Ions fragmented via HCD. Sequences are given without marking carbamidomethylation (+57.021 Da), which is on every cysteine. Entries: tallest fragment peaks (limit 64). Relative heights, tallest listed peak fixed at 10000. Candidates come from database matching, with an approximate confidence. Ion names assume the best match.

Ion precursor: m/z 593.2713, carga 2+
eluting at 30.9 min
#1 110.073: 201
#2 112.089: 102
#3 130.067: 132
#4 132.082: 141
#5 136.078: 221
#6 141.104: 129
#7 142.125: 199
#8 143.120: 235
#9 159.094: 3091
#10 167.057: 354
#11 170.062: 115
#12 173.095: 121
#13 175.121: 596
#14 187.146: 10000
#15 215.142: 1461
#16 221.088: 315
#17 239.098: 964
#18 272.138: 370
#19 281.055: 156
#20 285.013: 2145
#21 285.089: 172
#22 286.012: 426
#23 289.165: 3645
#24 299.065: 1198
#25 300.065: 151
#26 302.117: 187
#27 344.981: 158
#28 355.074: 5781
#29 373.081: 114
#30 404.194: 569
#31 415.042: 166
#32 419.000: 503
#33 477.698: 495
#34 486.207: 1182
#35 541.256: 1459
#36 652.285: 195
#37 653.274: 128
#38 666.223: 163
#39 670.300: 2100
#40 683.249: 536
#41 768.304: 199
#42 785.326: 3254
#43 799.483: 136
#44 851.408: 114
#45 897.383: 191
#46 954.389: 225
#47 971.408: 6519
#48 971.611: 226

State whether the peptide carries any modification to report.
Modifications to report: none.

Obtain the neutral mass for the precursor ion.
Using (m/z − 1.00728) × 2, the mass is 1184.528 Da.

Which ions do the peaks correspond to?
y1 at 175.121, y2 at 289.165, y3 at 404.194, y4 at 541.256, y5 at 670.300, y6 at 785.326, y7 at 971.408, y7^2+ at 486.207, b2 at 215.142, b7 at 897.383, y2-17 at 272.138, y5-18 at 652.285, y5-17 at 653.274, y6-17 at 768.304, y7-17 at 954.389, y7-17^2+ at 477.698, a2 at 187.146, internal WD at 302.117, imm H at 110.073, imm R-17 at 112.089, imm W at 159.094

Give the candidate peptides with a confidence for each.
TIWDEHDNR
Conf.: firm

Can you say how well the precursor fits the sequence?
The m/z calculates to 593.2678, so the error is +5.9 ppm.

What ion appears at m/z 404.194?
The peak at m/z 404.194 comes from y3, that is, the last 3 residues (DNR), charge 1+.